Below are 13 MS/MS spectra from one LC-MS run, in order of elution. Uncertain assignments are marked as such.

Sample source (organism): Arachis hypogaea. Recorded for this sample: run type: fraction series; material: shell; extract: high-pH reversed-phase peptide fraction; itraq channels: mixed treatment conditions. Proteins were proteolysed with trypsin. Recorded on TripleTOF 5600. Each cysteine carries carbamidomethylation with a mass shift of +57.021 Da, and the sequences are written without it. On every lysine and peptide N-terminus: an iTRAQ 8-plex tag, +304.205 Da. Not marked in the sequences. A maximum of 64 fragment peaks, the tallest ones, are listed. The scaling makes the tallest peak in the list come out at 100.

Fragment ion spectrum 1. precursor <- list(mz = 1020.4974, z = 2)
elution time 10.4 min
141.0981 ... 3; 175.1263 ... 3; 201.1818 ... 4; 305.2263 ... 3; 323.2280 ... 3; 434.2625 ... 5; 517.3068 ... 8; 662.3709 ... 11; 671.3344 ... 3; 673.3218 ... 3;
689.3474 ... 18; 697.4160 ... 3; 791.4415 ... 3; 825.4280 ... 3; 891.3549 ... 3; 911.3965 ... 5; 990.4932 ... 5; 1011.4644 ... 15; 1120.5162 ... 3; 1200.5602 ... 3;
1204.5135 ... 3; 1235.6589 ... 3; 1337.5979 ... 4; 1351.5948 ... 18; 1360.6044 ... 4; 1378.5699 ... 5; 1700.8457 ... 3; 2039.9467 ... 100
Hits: {"EIDEESQTDGDRWR": "90%"}
Calculated mass: 2038.9499 Da
Error: +14.9 ppm
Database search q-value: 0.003
Source protein: Ribulose bisphosphate carboxylase/oxygenase activase, chloroplastic (Ahy_A03g011375, A0A445DQJ5)
Protein positions: 135-148
Peak labels: y(3) 517.3068 | y(5) 689.3474 | y(9) 1120.5162 | b(1) 434.2625 | b(3) 662.3709 | b(9) 1351.5948 | y(5)-18 671.3344 | y(11)-18 1360.6044 | precursor-18^2 1011.4644

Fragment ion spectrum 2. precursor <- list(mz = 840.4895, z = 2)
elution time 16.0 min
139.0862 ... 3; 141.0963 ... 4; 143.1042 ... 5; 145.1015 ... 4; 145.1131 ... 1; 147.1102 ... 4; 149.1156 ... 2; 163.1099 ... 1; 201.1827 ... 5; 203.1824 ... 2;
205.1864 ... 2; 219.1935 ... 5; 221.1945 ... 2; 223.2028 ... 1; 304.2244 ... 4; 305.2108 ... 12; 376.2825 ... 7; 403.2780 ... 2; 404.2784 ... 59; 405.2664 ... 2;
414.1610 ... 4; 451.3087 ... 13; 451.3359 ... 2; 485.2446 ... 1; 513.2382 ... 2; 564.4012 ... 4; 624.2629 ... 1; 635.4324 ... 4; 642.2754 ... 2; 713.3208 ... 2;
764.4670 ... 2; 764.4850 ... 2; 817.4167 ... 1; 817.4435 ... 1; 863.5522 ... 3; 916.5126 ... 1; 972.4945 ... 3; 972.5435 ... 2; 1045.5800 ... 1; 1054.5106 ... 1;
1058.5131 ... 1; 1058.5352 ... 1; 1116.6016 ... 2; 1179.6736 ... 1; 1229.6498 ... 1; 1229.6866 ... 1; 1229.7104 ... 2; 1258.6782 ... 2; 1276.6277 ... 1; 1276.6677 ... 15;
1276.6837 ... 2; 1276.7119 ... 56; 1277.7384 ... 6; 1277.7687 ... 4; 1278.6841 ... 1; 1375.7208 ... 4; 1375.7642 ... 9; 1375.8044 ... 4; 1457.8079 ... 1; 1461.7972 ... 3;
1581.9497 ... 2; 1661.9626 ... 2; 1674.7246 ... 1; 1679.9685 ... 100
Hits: {"VPSNDVEALK": "99%"}
Calculated mass: 1678.9715 Da
Error: -4.2 ppm
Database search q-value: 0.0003
Peak labels: y(2) 564.4012 | y(3) 635.4324 | y(4) 764.4850 | y(5) 863.5522 | y(8) 1179.6736 | y(9) 1276.7119 | b(1) 404.2784 | b(5) 817.4435 | b(6) 916.5126 | b(8) 1116.6016 | b(9) 1229.6498 | y(9)-18 1258.6782 | a(1) 376.2825 | internal PSND 414.1610 | internal PSNDVE 642.2754

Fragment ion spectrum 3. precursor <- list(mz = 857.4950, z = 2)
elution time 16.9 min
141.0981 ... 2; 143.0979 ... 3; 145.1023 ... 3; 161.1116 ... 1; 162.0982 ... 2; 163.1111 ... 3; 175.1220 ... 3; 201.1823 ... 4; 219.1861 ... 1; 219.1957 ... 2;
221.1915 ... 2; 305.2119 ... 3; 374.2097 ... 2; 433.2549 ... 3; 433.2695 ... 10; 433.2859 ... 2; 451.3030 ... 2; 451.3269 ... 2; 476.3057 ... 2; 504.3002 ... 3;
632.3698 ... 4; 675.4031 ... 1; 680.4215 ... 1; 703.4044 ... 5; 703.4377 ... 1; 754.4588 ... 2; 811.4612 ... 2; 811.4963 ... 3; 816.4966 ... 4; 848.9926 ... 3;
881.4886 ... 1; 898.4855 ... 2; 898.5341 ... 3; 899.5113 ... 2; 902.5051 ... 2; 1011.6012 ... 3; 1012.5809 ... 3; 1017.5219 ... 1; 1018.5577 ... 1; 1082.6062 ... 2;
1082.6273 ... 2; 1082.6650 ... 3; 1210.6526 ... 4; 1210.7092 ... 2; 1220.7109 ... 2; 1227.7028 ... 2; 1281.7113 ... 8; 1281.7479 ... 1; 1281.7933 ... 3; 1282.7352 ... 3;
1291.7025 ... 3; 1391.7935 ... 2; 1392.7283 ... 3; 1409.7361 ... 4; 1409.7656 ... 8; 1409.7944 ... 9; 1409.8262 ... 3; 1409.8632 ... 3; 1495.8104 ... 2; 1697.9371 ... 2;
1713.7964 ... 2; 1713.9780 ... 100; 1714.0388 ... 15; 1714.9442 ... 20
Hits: {"QAQALSGGPLIQAR": "99%"}
Calculated mass: 1712.9840 Da
Error: -5.0 ppm
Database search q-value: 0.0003
Peak labels: y(1) 175.1220 | y(3) 374.2097 | y(7) 754.4588 | y(10) 1011.6012 | y(11) 1082.6273 | y(12) 1210.7092 | y(13) 1281.7113 | b(1) 433.2695 | b(2) 504.3002 | b(3) 632.3698 | b(4) 703.4044 | b(5) 816.4966 | b(10) 1227.7028 | y(6)-17 680.4215 | y(9)-17 881.4886 | b(10)-17 1210.6526 | a(2) 476.3057 | precursor-17^2 848.9926 | whole tag 305.2119

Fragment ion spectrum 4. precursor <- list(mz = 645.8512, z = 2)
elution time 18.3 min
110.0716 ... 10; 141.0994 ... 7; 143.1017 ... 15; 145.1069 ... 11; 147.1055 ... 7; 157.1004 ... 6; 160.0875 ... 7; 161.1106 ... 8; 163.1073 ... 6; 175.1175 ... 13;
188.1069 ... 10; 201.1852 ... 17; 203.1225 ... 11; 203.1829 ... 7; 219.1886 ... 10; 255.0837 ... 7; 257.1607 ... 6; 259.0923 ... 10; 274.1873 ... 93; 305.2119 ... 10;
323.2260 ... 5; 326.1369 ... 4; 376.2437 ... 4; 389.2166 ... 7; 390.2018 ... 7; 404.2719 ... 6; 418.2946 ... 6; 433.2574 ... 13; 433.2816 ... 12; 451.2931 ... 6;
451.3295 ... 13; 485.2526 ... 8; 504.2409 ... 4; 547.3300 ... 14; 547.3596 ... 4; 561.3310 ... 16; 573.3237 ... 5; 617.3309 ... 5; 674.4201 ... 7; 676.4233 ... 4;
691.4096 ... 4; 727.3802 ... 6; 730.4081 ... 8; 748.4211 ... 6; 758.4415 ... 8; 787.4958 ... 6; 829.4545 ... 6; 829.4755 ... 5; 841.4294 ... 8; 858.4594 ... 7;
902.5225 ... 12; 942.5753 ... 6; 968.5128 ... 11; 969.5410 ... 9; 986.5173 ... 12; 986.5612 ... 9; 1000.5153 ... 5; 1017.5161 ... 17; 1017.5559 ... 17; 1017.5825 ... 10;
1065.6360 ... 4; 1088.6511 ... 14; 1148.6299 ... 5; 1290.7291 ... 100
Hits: {"QQLIDDVR": "99%"}
Calculated mass: 1289.7246 Da
Error: -28.5 ppm
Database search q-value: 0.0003
Source protein: 6-phosphogluconate dehydrogenase, decarboxylating (Ahy_A04g017421, A0A445DAZ1)
Protein positions: 326-333
Peak labels: y(1) 175.1175 | y(2) 274.1873 | y(3) 389.2166 | y(4) 504.2409 | y(5) 617.3309 | y(6) 730.4081 | y(7) 858.4594 | b(2) 561.3310 | b(3) 674.4201 | b(4) 787.4958 | b(5) 902.5225 | b(6) 1017.5559 | y(2)-17 257.1607 | y(7)-17 841.4294 | b(6)-17 1000.5153 | precursor 1290.7291 | whole tag 305.2119

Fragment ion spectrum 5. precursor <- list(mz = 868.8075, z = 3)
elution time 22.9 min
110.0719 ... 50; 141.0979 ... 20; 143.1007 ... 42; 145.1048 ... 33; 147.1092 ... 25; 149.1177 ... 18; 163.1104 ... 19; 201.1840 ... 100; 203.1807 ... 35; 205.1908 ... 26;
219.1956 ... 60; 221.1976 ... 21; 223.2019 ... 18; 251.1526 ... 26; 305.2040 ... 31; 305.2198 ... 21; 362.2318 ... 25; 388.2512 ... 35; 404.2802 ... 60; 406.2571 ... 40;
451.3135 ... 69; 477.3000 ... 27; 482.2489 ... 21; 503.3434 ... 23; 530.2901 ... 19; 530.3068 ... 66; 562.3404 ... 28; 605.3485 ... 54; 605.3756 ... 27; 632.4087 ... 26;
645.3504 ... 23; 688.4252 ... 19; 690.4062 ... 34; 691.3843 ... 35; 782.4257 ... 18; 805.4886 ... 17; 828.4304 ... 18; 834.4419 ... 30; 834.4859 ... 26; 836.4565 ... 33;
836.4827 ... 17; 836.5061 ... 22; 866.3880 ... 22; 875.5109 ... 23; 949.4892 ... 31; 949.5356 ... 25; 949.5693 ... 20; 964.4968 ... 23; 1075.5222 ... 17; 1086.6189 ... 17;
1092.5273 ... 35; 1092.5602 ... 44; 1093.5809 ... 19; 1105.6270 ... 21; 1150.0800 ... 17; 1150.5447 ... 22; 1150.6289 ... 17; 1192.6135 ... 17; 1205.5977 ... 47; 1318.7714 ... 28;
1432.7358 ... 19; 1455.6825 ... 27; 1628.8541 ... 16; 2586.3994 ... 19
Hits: {"TAQTQEELLAEHLEQQK": "99%"}
Calculated mass: 2603.4016 Da
Error: -0.4 ppm
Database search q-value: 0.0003
Peak labels: y(1) 451.3135 | y(4) 836.4827 | y(5) 949.5693 | y(6) 1086.6189 | b(1) 406.2571 | b(2) 477.3000 | b(3) 605.3485 | b(7) 1092.5602 | b(12)^2 828.4304 | b(14)^2 949.4892 | y(2)-17 562.3404 | y(3)-17 690.4062 | y(9)-18^2 691.3843 | b(7)-17 1075.5222 | H immonium 110.0719

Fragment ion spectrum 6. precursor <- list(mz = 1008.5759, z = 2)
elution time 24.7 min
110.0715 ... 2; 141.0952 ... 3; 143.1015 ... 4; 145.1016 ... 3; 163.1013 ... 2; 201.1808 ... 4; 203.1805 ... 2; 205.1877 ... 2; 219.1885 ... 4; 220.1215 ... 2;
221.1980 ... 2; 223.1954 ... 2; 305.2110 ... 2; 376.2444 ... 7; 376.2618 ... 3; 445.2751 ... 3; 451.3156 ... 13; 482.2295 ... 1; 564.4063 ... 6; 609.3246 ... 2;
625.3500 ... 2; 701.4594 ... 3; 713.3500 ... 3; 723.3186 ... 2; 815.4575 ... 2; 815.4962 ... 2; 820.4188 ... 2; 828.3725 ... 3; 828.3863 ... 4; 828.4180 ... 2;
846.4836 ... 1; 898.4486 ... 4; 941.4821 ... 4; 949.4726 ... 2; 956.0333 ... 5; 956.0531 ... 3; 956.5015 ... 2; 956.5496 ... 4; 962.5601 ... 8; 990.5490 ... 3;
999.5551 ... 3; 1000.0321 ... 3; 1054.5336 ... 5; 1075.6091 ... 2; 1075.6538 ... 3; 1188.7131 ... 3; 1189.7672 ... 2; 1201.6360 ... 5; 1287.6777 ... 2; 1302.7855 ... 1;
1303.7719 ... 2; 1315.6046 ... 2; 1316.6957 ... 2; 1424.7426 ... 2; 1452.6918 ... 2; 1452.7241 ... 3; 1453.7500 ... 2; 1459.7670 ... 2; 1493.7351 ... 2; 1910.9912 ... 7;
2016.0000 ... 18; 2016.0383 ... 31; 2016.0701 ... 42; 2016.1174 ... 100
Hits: {"MDFRSFNIHLK": "75%", "MDFRSFINHLK": "15%"}
Two adjacent residues could be the other way round.
Peak labels, taking the likeliest candidate: y(1) 451.3156 | y(2) 564.4063 | y(3) 701.4594 | y(6) 1075.6538 | b(5) 941.4821 | b(9) 1452.7241 | a(9) 1424.7426 | precursor-18^2 999.5551 | precursor 2016.1174 | H immonium 110.0715 | whole tag 305.2110

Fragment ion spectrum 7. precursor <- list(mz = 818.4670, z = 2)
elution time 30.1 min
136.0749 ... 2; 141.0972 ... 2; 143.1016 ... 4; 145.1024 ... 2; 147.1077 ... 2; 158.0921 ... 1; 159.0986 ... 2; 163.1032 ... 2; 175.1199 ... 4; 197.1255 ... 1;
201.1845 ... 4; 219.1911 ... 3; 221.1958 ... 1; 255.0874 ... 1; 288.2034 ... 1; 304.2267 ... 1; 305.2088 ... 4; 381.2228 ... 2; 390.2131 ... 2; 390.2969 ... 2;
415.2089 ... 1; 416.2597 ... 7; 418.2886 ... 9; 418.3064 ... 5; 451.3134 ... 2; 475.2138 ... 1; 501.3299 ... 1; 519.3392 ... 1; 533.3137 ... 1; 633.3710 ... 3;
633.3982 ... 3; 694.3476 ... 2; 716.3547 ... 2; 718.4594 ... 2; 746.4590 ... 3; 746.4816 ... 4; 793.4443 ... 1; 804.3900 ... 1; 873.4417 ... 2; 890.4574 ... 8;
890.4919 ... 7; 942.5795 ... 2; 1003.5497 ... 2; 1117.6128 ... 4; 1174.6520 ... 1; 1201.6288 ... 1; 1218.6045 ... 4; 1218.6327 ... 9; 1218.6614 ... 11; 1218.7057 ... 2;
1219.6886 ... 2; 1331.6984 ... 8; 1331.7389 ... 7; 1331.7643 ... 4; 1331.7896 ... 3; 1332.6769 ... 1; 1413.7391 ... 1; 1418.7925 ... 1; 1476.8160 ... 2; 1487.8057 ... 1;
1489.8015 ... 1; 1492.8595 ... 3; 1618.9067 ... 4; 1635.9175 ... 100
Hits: {"ITNLPVYDQIR": "99%"}
Calculated mass: 1634.9299 Da
Error: -6.4 ppm
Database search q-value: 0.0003
Peak labels: y(1) 175.1199 | y(2) 288.2034 | y(3) 416.2597 | y(5) 694.3476 | y(7) 890.4574 | y(8) 1003.5497 | y(9) 1117.6128 | y(10) 1218.6614 | b(1) 418.2886 | b(2) 519.3392 | b(3) 633.3982 | b(4) 746.4816 | b(6) 942.5795 | y(1)-17 158.0921 | y(7)-17 873.4417 | y(10)-17 1201.6288 | b(2)-18 501.3299 | b(9)-17 1331.6984 | a(1) 390.2969 | internal PVYD 475.2138 | internal PVYDQI 716.3547 | Y immonium 136.0749 | whole tag 305.2088

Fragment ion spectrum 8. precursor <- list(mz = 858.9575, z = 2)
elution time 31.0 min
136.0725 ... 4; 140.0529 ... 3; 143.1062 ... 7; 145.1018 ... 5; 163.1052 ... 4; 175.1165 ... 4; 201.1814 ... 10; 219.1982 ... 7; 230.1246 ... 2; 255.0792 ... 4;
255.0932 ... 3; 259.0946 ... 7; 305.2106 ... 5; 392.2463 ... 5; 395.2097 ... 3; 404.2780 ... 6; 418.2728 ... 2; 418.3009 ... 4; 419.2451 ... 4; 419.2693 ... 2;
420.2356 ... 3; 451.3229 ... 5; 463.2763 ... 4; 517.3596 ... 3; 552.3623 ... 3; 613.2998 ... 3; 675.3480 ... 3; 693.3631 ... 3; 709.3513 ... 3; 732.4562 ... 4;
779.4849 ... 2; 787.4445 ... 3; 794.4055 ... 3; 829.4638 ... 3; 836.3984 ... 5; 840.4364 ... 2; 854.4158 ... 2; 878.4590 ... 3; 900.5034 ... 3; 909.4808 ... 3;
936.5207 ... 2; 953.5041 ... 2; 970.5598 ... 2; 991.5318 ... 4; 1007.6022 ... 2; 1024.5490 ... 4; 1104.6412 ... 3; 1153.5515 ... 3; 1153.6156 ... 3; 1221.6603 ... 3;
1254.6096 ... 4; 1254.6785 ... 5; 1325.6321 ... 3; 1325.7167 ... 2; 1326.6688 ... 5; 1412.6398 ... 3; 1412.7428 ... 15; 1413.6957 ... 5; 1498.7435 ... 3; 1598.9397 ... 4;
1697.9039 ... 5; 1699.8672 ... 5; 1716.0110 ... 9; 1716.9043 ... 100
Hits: {"SATEANLLFAGYR": "90%"}
Calculated mass: 1715.9149 Da
Error: -8.4 ppm
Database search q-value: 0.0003
Peak labels: y(1) 175.1165 | y(3) 395.2097 | y(5) 613.2998 | y(7)^2 420.2356 | y(8) 953.5041 | y(9) 1024.5490 | y(10) 1153.6156 | b(1) 392.2463 | b(2) 463.2763 | b(4) 693.3631 | b(6) 878.4590 | b(7) 991.5318 | b(8) 1104.6412 | y(6)-17 709.3513 | b(4)-18 675.3480 | precursor 1716.9043 | Y immonium 136.0725 | whole tag 305.2106

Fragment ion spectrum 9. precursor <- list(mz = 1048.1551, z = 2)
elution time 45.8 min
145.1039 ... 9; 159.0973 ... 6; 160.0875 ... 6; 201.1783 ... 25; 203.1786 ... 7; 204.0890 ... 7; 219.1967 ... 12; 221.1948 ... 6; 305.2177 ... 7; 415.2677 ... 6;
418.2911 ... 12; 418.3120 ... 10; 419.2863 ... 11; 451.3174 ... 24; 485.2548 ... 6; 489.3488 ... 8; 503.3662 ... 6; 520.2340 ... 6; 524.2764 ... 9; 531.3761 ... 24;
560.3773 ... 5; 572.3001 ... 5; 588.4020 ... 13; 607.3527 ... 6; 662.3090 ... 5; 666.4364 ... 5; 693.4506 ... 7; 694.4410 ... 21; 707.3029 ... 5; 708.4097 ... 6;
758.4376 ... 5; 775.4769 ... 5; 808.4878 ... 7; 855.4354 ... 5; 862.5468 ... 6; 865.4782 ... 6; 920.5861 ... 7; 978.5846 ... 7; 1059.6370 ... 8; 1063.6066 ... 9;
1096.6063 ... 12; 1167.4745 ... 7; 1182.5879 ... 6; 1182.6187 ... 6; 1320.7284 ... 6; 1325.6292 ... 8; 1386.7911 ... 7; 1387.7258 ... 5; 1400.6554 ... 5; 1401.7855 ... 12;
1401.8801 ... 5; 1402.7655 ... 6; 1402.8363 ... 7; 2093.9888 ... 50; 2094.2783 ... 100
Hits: {"LLYPNVIGIDELK": "99%"}
Calculated mass: 2094.2550 Da
Error: +19.4 ppm
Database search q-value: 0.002
Peak labels: y(1) 451.3174 | y(3) 693.4506 | y(4) 808.4878 | y(6) 978.5846 | b(1) 418.2911 | b(2) 531.3761 | b(3) 694.4410 | b(10) 1402.8363 | a(3) 666.4364

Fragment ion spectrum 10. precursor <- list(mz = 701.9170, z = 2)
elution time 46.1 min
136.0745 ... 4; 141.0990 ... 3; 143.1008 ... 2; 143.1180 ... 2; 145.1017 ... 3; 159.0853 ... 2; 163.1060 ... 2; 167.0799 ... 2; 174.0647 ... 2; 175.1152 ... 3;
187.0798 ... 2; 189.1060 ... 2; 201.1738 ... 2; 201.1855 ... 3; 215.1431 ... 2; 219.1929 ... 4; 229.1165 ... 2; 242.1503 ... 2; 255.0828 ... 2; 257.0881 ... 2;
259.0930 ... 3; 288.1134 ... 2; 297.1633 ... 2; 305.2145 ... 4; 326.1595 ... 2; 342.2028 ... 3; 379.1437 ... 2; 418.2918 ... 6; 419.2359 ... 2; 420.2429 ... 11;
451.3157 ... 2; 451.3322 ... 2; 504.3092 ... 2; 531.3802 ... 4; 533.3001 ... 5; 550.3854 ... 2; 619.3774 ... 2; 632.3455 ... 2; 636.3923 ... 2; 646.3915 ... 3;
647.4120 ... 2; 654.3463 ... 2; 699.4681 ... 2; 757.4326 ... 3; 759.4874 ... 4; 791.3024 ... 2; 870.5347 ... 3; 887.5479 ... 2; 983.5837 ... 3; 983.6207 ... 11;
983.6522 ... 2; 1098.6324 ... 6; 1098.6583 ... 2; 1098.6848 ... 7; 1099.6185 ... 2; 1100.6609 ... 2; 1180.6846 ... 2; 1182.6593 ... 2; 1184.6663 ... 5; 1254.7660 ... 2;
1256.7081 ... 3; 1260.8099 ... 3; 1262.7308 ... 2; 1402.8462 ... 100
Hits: {"DLILQLVER": "90%"}
Calculated mass: 1401.8498 Da
Error: -21.6 ppm
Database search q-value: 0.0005
Peak labels: y(7) 870.5347 | y(8) 983.6207 | b(1) 420.2429 | b(4) 759.4874 | b(5) 887.5479 | precursor 1402.8462

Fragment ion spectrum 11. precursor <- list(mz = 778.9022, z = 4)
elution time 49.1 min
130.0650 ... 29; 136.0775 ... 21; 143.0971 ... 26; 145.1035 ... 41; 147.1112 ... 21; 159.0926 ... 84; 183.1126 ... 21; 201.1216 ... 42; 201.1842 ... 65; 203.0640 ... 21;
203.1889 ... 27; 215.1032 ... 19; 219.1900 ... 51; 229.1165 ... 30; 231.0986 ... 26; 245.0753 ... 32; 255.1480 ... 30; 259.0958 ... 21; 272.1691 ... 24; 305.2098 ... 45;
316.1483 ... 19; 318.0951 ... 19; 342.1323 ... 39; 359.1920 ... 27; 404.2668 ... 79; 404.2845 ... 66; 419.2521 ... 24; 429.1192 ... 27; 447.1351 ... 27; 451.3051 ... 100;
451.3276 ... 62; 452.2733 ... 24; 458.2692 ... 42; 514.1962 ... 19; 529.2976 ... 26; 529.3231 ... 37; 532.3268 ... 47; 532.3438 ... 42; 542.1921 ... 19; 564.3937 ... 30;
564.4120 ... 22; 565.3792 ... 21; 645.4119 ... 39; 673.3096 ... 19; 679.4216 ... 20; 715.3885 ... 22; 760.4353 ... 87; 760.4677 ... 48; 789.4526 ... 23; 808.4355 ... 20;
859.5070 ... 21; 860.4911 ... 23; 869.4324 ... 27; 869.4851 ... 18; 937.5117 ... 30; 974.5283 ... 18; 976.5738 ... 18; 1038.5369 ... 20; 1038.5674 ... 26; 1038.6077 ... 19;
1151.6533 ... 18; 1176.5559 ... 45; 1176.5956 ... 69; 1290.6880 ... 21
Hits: {"VQIDVDSDLIDEDSLLTEEDLK": "99%"}
Calculated mass: 3111.6172 Da
Error: -12.0 ppm
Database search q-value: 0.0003
Source protein: Anamorsin homolog (Ahy_A03g016483, A0A445E3L1)
Protein positions: 883-904
Peak labels: y(2) 564.3937 | y(3) 679.4216 | y(5) 937.5117 | y(6) 1038.5674 | y(7) 1151.6533 | b(1) 404.2845 | b(2) 532.3438 | b(3) 645.4119 | b(4) 760.4353 | b(5) 859.5070 | b(6) 974.5283 | b(8) 1176.5956 | whole tag 305.2098

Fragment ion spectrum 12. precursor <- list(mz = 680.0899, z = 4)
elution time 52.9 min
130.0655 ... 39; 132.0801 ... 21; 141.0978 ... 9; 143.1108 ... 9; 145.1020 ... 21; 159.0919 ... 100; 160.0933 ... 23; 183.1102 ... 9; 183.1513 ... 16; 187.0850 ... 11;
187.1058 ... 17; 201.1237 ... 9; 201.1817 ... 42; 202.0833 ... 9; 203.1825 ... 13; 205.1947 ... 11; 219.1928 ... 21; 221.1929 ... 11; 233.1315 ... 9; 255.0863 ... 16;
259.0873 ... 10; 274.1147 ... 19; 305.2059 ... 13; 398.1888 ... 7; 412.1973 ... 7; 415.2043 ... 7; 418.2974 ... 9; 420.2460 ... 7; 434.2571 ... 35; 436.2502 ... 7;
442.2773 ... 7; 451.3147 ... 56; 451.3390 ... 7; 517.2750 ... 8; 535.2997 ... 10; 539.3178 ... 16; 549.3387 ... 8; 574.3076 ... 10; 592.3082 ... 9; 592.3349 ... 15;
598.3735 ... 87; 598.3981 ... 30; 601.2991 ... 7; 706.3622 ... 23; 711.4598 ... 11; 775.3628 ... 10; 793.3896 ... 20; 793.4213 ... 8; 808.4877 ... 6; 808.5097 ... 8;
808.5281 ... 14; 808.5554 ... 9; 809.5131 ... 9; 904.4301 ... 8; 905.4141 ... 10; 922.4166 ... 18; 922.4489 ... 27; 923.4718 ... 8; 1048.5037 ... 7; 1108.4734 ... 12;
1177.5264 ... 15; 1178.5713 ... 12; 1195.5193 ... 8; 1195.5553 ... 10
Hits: {"ETGNSEWSWLDVSNPIFK": "99%"}
Calculated mass: 2716.3958 Da
Error: -24.0 ppm
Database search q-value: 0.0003
Peak labels: y(1) 451.3147 | y(2) 598.3981 | y(3) 711.4598 | y(4) 808.5281 | b(1) 434.2571 | b(2) 535.2997 | b(3) 592.3349 | b(4) 706.3622 | b(5) 793.3896 | b(6) 922.4489 | b(8) 1195.5553 | b(3)-18 574.3076 | b(6)-18 904.4301 | b(6)-17 905.4141 | b(8)-18 1177.5264 | W immonium 159.0919 | W immonium iso1 160.0933

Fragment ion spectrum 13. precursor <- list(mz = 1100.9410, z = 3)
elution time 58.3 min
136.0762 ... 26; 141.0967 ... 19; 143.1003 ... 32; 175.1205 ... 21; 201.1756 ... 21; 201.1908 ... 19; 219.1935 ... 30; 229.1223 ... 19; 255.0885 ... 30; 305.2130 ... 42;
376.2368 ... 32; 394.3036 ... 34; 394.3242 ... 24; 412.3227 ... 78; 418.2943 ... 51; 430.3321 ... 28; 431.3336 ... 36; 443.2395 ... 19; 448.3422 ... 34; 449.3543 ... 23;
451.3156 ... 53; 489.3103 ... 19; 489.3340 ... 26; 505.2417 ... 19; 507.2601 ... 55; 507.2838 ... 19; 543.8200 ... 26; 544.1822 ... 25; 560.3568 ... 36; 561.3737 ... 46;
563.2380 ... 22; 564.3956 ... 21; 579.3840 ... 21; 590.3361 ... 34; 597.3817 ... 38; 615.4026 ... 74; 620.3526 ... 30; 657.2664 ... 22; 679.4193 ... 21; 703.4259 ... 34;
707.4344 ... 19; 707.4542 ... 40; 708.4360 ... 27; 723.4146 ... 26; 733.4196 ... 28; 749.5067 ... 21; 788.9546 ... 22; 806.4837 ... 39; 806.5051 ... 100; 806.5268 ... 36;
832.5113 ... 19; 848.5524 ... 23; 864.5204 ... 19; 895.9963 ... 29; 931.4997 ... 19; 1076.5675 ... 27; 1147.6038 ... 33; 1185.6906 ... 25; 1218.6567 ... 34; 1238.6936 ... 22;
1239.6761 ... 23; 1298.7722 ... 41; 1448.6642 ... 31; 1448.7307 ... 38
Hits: {"KGYEVLFMVDAIDEYAVGQLK": "90%"}
Calculated mass: 3299.8244 Da
Error: -7.0 ppm
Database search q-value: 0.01
Peak labels: y(1) 451.3156 | y(2) 564.3956 | y(5) 848.5524 | b(4)^2 543.8200 | b(5) 1185.6906 | b(6) 1298.7722 | b(8)^2 788.9546 | b(10)^2 895.9963 | b(11)^2 931.4997 | b(16)-17^2 1218.6567 | Y immonium 136.0762 | whole tag 305.2130